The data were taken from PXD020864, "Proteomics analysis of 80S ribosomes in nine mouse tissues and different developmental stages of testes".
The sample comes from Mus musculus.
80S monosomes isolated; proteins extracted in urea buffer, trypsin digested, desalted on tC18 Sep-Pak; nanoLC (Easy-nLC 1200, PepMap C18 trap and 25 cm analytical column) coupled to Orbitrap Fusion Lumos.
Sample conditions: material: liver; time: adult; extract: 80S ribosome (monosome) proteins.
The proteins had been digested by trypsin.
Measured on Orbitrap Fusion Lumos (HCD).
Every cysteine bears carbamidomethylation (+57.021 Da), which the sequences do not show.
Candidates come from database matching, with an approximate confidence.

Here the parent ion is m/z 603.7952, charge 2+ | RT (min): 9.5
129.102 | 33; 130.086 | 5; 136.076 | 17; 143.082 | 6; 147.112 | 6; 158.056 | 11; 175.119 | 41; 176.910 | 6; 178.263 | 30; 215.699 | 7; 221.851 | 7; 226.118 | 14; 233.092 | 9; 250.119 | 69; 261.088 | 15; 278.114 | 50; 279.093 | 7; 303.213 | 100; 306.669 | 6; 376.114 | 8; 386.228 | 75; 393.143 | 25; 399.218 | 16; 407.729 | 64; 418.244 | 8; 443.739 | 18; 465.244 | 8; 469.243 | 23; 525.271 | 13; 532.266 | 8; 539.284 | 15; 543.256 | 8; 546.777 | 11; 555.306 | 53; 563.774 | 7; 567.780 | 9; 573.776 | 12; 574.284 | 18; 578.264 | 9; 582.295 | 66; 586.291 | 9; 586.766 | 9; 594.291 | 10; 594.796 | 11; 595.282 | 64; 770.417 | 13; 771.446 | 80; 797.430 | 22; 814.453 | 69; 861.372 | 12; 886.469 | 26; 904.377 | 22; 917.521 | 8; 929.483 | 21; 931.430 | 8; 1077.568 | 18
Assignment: NYDPQK(carb)DKR
Probability: 0.85
Not ruled out: -
PTMs: carbamylation on K6 | Chemical formula: C50H79N17O18 | Theoretical neutral mass: 1205.5789 Da | Precursor mass error: -2.5 ppm | Intensity explained: 50% | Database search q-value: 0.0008 | Protein match: Large ribosomal subunit protein uL1 (Rpl10a, P53026) | Protein positions: 40-48 | Measured neutral mass: 1205.576 Da
Assigned peaks: 136.076 -> immonium Y, 175.119 -> y_1, 226.118 -> int PQ, 250.119 -> a_2, 261.088 -> b_2-NH3, 278.114 -> b_2, 303.213 -> y_2, 376.114 -> b_3-NH3, 393.143 -> b_3, 399.218 -> y_6-NH3++, 407.729 -> y_6++, 418.244 -> y_3, 465.244 -> y_7++, 546.777 -> y_8++, 594.796 -> precursor-H2O++, 595.282 -> precursor-NH3++, 797.430 -> y_6-NH3, 814.453 -> y_6, 904.377 -> b_7, 929.483 -> y_7